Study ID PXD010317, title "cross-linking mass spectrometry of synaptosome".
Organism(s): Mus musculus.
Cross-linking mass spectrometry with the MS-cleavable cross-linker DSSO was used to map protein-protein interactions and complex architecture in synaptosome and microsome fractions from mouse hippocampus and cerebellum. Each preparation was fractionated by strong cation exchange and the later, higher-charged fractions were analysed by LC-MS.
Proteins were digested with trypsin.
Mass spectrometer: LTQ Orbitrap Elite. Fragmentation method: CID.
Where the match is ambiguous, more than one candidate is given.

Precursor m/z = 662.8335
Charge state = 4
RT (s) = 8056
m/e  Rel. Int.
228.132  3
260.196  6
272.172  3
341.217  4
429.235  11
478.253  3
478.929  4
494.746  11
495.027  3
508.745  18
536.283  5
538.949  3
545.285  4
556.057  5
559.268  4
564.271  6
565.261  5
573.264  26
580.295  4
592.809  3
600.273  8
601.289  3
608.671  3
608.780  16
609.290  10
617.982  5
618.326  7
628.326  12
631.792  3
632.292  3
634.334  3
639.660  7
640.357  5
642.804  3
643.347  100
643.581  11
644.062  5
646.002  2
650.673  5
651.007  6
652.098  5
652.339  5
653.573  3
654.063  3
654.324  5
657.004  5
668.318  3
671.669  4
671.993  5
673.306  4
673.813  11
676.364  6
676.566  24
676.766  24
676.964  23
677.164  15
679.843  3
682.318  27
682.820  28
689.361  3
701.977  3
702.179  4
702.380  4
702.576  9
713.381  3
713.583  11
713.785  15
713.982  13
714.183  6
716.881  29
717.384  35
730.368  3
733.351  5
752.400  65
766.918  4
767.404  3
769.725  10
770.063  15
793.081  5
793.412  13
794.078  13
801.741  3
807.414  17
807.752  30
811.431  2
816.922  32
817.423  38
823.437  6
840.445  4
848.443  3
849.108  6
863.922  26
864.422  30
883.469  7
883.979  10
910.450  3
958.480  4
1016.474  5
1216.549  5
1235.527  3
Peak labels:
| m/z | ion |
|---|---|
| 260.20 | y2 +LK |
| 643.35 | y11++ |
| 429.24 | y11+++ |
| 716.88 | y12++ +F |
| 478.25 | y12+++ |
| 752.40 | y13++ +A |
| 816.92 | y14++ +E |
| 958.48 | y16++ +PW |
| 618.33 | b5 |
| 733.35 | b6 +S[+27.9949] |
| 1016.47 | b8 +PW |
| 508.75 | b8++ |
| 573.26 | b9++ +E |
| 1216.55 | b10 +A |
| 608.78 | b10++ |
| 682.32 | b11++ +F |
| 634.33 | y11-H2O++ |
| 601.29 | b5-NH3 |
| 600.27 | b10-NH3++ |
| 673.31 | b11-H2O++ |
| 673.81 | b11-NH3++ |
| 545.29 | int(YRQP) |
| 682.82 | b11++ isotope |
| 717.38 | y12++ isotope |
| 817.42 | y14++ isotope |
Candidate peptides:
  KFDLNS[+27.9949]PWEAFPAYRQPPESLK, probability 40%